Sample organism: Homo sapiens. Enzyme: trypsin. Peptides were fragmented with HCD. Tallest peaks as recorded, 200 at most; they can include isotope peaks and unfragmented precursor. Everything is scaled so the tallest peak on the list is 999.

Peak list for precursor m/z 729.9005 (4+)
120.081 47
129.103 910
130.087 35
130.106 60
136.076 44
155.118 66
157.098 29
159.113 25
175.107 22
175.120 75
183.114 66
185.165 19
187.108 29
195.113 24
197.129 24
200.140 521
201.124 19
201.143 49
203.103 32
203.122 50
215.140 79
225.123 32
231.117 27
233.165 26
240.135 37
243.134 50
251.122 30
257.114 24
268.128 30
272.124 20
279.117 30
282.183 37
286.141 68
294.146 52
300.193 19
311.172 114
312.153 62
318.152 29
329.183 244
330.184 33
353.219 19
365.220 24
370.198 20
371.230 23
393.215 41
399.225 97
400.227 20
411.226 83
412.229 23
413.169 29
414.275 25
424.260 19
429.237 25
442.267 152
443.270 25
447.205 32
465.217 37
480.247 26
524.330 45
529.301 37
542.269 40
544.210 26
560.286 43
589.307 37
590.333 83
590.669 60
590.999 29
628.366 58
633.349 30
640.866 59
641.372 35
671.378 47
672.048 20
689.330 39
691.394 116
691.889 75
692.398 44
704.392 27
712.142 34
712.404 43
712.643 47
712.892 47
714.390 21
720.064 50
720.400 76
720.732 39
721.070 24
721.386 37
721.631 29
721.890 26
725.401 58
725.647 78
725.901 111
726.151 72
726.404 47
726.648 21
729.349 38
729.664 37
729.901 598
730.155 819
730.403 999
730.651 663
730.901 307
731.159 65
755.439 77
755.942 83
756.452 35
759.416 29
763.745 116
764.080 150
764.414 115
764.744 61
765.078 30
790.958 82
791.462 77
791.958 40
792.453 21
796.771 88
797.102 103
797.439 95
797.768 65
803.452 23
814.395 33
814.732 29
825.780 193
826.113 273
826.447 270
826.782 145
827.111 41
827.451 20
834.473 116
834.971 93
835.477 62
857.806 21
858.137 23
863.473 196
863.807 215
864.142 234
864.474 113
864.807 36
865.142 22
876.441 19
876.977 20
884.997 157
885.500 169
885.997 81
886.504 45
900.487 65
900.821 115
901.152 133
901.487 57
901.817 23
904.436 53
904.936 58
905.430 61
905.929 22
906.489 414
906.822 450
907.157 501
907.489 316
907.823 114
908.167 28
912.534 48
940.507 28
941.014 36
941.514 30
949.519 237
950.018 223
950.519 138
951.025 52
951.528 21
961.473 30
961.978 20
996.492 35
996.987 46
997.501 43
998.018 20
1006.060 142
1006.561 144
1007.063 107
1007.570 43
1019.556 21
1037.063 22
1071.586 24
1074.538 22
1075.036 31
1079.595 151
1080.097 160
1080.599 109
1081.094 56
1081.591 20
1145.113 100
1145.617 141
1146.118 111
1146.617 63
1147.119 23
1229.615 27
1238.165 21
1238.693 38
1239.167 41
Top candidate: AKELSVMFIETSAKTGYNVKQLFRR - firm
Mods: none; Mass error: +1.3 ppm; Protein match: Ras-related protein Rab-6B (RAB6B, Q9NRW1); Position in protein: 145-169; Organism: Homo sapiens; Precursor neutral mass: 2915.573 Da
Identified fragments:
- y1 +R, 175.120
- y10^2, 640.866
- y11^2 +T, 691.394
- y12^2 +K, 755.439
- y13^2 +A, 790.958
- y14^2 +S, 834.473
- y15^2 +T, 884.997
- y15^3, 590.333
- y16^2 +E, 949.519
- y16^3, 633.349
- y17^2 +I, 1006.060
- y18^2 +F, 1079.595
- y18^3, 720.064
- y19^2 +M, 1145.113
- y19^3, 763.745
- y20^3 +V, 796.771
- y21^2 +S, 1238.165
- y21^3, 825.780
- y22^3 +L, 863.473
- y24^4 +KE, 712.142
- b2 +AK, 200.140
- b3 +E, 329.183
- b4 +L, 442.267
- b5 +S, 529.301
- b6 +V, 628.366
- b7 +M, 759.416
- b9 +FI, 1019.556
- y16-18^2, 940.507
- y16-17^2, 941.014
- b2-17, 183.114
- b3-18, 311.172
- b3-17, 312.153
- a4, 414.275
- p-18^4, 725.401
- p-17^4, 725.647
- p^4, 729.901
- int. SV-28, 159.113
- int. SV, 187.108
- int. LS, 201.124
- int. VM-28, 203.122
- int. EL-28, 215.140
- int. EL-18, 225.123
- int. VM, 231.117
- int. EL, 243.134
- int. MF-28, 251.122
- int. MF, 279.117
- int. LSV-18, 282.183
- int. LSV, 300.193
- int. SVM, 318.152
- int. KEL-18, 353.219
- int. KEL, 371.230
- int. ELSV, 429.237
- int. SVMF, 465.217
- Imm-F, 120.081
- Imm-Y, 136.076
- b2 13C, 201.143
- b3 13C, 330.184
- b4 13C, 443.270
- y15^3 13C, 590.669
- y15^3 13C2, 590.999
- y10^2 13C, 641.372
- y18^3 13C, 720.400
- y18^3 13C2, 720.732
- y18^3 13C3, 721.070
- p-17^4 13C, 725.901
- p-17^4 13C2, 726.151
- p-17^4 13C3, 726.404
- p^4 13C, 730.155
- p^4 13C2, 730.403
- p^4 13C3, 730.651
- y12^2 13C, 755.942
- y19^3 13C, 764.080
- y19^3 13C2, 764.414
- y19^3 13C3, 764.744
- y13^2 13C, 791.462
- y13^2 13C2, 791.958
- y13^2 13C3, 792.453
- y20^3 13C, 797.102
- y20^3 13C2, 797.439
- y20^3 13C3, 797.768
- y21^3 13C, 826.113
- y21^3 13C2, 826.447
- y21^3 13C3, 826.782
- y14^2 13C, 834.971
- y14^2 13C2, 835.477
- y22^3 13C, 863.807
- y22^3 13C2, 864.142
- y22^3 13C3, 864.474
- y15^2 13C, 885.500
- y15^2 13C2, 885.997
- y15^2 13C3, 886.504
- y16-17^2 13C, 941.514
- y16^2 13C, 950.018
- y16^2 13C2, 950.519
- y16^2 13C3, 951.025
- y17^2 13C, 1006.561
- y17^2 13C2, 1007.063
- y17^2 13C3, 1007.570
- y18^2 13C, 1080.097
- y18^2 13C2, 1080.599
- y18^2 13C3, 1081.094
- y19^2 13C, 1145.617
- y19^2 13C2, 1146.118
- y19^2 13C3, 1146.617